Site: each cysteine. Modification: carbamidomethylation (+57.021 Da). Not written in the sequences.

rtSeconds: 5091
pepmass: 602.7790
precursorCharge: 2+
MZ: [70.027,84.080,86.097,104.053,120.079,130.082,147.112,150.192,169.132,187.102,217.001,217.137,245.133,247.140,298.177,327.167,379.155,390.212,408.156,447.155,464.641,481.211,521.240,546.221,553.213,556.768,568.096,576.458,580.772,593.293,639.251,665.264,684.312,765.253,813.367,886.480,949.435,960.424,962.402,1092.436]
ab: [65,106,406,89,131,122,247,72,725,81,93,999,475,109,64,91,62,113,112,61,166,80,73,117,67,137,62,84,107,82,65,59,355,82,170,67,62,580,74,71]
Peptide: LMFEYMGWK, probability 0.99
PTMs: none; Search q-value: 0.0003; Source protein: Isocitrate dehydrogenase (NADP(+)) (icd, I3R7T1); Protein positions: 361-369; Taxon: Haloferax mediterranei; Neutral mass: 1203.543 Da; Order not fixed by the main ion series: L1-M2, G7-W8
Annotated peaks: y1 at 147.112, y3 at 390.212, y6 at 813.367, y7 at 960.424, b2 at 245.133, b4 at 521.240, b5 at 684.312, a2 at 217.137, internal MFE at 408.156, imm K-NH3 at 84.080, imm L/I at 86.097, imm M at 104.053, imm F at 120.079

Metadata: Species: Haloferax mediterranei ATCC 33500. Experimental condition: strain: R-4 (ATCC 33500); material: membrane fraction (detergent micelles); genotype: wild type; treatment: anaerobic with 50 mM nitrate (denitrifying); time: 6 days anaerobic incubation; medium: 20% salt water with 0.5% yeast extract; extract: Triton X-100 solubilised membrane proteins; method: reversed-phase peptide LC, positive ESI QTOF, Auto MS/MS. Protease: trypsin. Fragmentation method: CID.